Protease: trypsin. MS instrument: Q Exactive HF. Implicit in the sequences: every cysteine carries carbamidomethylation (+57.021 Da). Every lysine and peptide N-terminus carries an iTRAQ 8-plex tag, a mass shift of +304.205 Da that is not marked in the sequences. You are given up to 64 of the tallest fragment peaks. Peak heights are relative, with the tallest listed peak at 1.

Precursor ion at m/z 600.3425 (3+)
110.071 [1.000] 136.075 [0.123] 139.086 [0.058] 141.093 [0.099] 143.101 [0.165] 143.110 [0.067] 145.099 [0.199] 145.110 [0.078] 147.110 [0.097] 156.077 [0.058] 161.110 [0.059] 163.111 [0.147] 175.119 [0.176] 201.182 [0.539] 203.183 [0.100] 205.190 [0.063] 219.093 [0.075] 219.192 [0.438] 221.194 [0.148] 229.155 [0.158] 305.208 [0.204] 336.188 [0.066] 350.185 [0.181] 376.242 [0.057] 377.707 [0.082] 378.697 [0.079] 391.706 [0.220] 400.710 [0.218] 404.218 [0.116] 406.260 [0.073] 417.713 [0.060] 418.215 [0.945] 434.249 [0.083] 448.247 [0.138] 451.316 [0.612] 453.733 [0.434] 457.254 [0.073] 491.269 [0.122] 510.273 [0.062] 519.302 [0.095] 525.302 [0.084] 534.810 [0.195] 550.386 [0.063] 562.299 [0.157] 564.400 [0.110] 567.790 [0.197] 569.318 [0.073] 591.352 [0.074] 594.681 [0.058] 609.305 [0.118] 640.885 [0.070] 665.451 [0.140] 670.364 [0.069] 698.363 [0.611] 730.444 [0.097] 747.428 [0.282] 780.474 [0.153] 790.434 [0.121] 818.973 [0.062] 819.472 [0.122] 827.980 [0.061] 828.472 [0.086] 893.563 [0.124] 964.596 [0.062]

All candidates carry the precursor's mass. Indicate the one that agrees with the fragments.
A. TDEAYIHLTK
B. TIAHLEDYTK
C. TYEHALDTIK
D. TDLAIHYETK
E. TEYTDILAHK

It's C: TYEHALDTIK. b and y ions that find a matching peak: 4 for A, 2 for B, 13 for C, 3 for D and 3 for E.

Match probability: 0.99
Identified fragments: 451.32 y1 | 564.40 y2 | 665.45 y3 | 780.47 y4 | 893.56 y5 | 964.60 y6 | 406.26 b1 | 569.32 b2 | 698.36 b3 | 418.22 b4²⁺ | 453.73 b5²⁺ | 510.27 b6²⁺ | 567.79 b7²⁺ | 609.31 b8-H2O²⁺ | 670.36 a3 | 110.07 imm H | 136.08 imm Y